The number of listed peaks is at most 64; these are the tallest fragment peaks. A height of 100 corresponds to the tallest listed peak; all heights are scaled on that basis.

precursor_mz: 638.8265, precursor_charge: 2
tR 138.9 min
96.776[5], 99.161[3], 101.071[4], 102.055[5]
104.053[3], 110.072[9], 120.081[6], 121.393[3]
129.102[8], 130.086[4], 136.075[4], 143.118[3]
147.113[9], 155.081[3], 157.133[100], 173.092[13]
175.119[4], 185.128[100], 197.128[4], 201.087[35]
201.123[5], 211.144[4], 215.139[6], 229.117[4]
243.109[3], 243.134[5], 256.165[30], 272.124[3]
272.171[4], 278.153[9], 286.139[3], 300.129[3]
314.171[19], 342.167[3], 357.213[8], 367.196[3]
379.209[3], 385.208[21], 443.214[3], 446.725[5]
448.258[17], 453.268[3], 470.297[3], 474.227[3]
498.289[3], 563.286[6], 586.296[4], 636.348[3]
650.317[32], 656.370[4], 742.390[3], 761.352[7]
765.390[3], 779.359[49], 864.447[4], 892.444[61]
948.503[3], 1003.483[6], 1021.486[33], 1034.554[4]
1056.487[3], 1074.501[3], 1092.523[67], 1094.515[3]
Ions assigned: y(1) +K at 147.113, y(2) +M at 278.153, y(4) +GL at 448.258, y(5) +D at 563.286, y(6) +S at 650.317, y(7) +E at 779.359, y(8) +L at 892.444, y(8)²⁺ at 446.725, y(9) +E at 1021.486, y(10) +A at 1092.523, b(2) +AL at 185.128, b(3) +A at 256.165, b(4) +E at 385.208, b(5) +L at 498.289, y(1)-H2O at 129.102, y(1)-NH3 at 130.086, y(7)-H2O at 761.352, y(9)-H2O at 1003.483, b(4)-H2O at 367.196, a(2) at 157.133, a(4) at 357.213, a(5) at 470.297, internal-AE-CO at 173.092, internal-AE at 201.087, internal-EL-CO at 215.139, internal-EL at 243.134, internal-DGL at 286.139, internal-LAE at 314.171, internal-AELE at 443.214, imm(E) at 102.055, imm(M) at 104.053
Proposed sequence: ALAELESDGLMK
Confidence: 99%
Chemical formula: C54H93N13O20S
Calculated mass: 1275.6381 Da
Precursor error: +0.3 ppm
Matched intensity: 85%
Backbone bonds with an ion: 9 of 11
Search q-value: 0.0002
Neutral mass: 1275.638 Da

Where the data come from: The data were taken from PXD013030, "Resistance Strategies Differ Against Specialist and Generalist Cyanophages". Recorded for this sample: organism: Synechococcus; treatment: cyanophage infection. Protein cleavage by trypsin. For these measurements the instrument was Q Exactive and fragmentation was done by HCD.